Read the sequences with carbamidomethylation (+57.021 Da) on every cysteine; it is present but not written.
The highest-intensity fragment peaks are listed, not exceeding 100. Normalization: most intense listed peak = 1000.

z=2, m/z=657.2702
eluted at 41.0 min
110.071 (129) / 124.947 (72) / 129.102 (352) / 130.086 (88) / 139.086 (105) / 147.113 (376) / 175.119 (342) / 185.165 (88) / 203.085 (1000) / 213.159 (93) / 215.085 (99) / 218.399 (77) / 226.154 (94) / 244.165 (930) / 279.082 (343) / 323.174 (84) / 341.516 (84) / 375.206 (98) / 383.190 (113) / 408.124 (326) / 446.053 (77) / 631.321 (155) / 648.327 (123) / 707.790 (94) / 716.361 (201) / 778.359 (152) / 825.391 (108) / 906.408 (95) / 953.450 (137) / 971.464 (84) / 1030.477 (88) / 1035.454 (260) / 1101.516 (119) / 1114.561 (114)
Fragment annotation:
147.113 y1 +K
244.165 y2 +P
375.206 y3 +M
631.321 y6 +GQA
778.359 y7 +M(ox)
906.408 y8 +Q
1035.454 y9 +E
279.082 b2 +M(ox)M
408.124 b3 +E
129.102 y1-H2O
130.086 y1-NH3
226.154 y2-H2O
971.464 y9-CH4SO
215.085 b2-CH4SO
203.085 internal AM
Call: M(ox)MEQM(ox)GQAMPK
Confidence in the match: uncertain, 60%
Could also be: MM(ox)EQM(ox)GQAMPK [outside chance, 35%]

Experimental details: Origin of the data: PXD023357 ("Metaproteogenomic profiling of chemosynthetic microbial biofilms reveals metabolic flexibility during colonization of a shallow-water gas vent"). Sample conditions: organism: microbial mat metagenome (Epsilon- and Gammaproteobacteria); material: filamentous microbial biofilm; setting: shallow-water marine gas vent, about 3 m depth; extract: total protein, Laemmli buffer and urea, in-gel trypsin digest; method: label-free nanoLC-MS/MS, C18, Q Exactive HF, data-dependent acquisition. Digested with trypsin.